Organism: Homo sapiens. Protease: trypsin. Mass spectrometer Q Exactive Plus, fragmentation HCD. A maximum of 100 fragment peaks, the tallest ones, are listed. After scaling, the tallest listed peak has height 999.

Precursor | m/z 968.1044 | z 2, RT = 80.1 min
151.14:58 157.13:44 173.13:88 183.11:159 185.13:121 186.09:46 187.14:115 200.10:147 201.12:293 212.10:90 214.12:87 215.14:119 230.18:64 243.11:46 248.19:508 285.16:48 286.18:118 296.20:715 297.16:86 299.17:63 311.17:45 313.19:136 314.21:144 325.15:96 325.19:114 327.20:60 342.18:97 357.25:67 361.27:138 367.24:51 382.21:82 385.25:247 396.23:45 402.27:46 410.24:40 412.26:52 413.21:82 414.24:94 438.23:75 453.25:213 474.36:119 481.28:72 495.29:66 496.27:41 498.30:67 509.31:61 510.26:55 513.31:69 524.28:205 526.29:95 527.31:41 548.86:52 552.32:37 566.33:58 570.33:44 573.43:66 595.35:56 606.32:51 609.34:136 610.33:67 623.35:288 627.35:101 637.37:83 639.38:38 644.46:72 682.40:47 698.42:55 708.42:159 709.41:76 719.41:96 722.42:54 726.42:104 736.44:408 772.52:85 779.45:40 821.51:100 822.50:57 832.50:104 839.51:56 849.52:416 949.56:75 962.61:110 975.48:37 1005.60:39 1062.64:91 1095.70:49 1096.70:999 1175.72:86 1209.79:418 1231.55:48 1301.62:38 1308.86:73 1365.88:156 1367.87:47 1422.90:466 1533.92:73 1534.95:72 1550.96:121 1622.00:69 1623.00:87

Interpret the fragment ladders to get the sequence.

The precursor ion (m/z 968.1044, charge 2+) has a neutral mass of 1934.194 Da.

y series, read from the C-terminus, beginning at water plus a proton (19.018):
y1 151.14: +132.12 = K(+4.03)
y2 248.19: +97.05 = P
y3 361.27: +113.08 = L/I
y4 474.36: +113.09 = L/I
y5 573.43: +99.07 = V
y6 644.46: +71.03 = A
y7 772.52: +128.06 = Q
y 1096.70: +324.18 = a stretch that the mass alone does not identify
y 1209.79: +113.09 = L/I
y 1308.86: +99.07 = V
y 1365.88: +57.02 = G
y 1422.90: +57.02 = G
y 1550.96: +128.06 = Q
y 1622.00: +71.04 = A
What is left from the last y ion to MH+: 313.20 = a stretch that the mass alone does not identify

The b series is read from the N-terminus and starts from a proton (1.007):
b2 201.12: +200.11 = a gap (could be L/I + S, or T + V, in either order)
b3 314.21: +113.09 = L/I
b4 385.25: +71.04 = A
b5 513.31: +128.06 = Q
b6 570.33: +57.02 = G
b7 627.35: +57.02 = G
b8 726.42: +99.07 = V
b9 839.51: +113.09 = L/I

These steps get as far as (200.11 Da)LAQGGVL(324.18 Da)QAVLLPK(+4.03), leaving the gaps open. L = Leu or Ile.

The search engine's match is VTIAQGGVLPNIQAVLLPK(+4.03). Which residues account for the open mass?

200.11 = VT (calculated 200.116)
324.18 = PNI (calculated 324.180)
The peptide's calculated mass is 1934.187 Da.

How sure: almost certain, 99%
Fragment annotation: 151.14 = y1, 157.13 = internal IA-CO, 173.13 = a2, 183.11 = b2-H2O, 185.13 = internal IA, 186.09 = internal QG, 187.14 = internal TI-CO, 200.10 = internal AQ, 201.12 = b2, 212.10 = internal PN, 214.12 = internal GGV, 215.14 = internal TI, 230.18 = y2-H2O, 243.11 = internal QGG, 248.19 = y2, 286.18 = internal TIA, 296.20 = b3-H2O, 299.17 = internal QAV, 313.19 = internal IAQ, 314.21 = b3, 325.19 = internal LPN, 327.20 = internal GGVL, 342.18 = internal QGGV, 357.25 = a4, 361.27 = y3, 367.24 = b4-H2O, 385.25 = b4, 412.26 = internal IQAV, 414.24 = internal TIAQ, 453.25 = internal PNIQ, 474.36 = y4, 495.29 = b5-H2O, 513.31 = b5, 524.28 = internal PNIQA, 548.86 = y10²⁺, 552.32 = b6-H2O, 570.33 = b6, 573.43 = y5, 609.34 = b7-H2O, 610.33 = b7-NH3, 623.35 = internal PNIQAV, 627.35 = b7, 644.46 = y6, 698.42 = a8, 726.42 = b8, 772.52 = y7, 839.51 = b9, 1096.70 = y10, 1209.79 = y11, 1308.86 = y12, 1365.88 = y13, 1422.90 = y14, 1533.92 = y15-NH3, 1550.96 = y15, 1622.00 = y16, 1623.00 = y16 M+1